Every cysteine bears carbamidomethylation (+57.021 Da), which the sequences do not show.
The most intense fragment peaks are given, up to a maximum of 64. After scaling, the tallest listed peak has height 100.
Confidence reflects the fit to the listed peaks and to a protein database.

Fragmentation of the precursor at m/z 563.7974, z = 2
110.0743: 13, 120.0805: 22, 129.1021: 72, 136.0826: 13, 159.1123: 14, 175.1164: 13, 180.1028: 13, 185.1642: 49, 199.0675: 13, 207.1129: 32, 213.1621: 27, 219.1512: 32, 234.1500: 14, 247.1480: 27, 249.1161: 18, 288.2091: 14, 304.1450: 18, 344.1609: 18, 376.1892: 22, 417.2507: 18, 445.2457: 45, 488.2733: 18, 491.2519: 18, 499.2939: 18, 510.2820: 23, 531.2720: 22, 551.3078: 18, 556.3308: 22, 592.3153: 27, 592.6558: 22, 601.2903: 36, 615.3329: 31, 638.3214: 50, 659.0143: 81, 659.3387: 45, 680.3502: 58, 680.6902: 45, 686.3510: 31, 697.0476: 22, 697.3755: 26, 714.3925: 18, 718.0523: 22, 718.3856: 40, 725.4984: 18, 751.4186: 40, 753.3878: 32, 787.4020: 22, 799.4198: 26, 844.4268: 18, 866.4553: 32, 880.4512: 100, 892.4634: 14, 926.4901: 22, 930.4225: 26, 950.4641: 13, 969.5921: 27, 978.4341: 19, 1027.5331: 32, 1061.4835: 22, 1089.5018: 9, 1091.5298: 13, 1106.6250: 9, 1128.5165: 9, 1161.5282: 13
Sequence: VFELFTNTR
Confidence: high, 99%
Mods: none
Precursor mass error: -1.4 ppm
Explained intensity: 21%
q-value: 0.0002
Neutral mass: 1125.580 Da
Labelled peaks: 120.08 [immonium F], 175.12 [y1], 219.15 [a2], 247.15 [b2], 376.19 [b3], 491.25 [y4], 638.32 [y5], 751.42 [y6], 880.45 [y7], 1027.53 [y8]

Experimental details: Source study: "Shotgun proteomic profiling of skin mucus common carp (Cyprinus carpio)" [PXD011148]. Species sampled: Cyprinus carpio. Proteins were digested with trypsin. Mass spectrometer: TripleTOF 5600.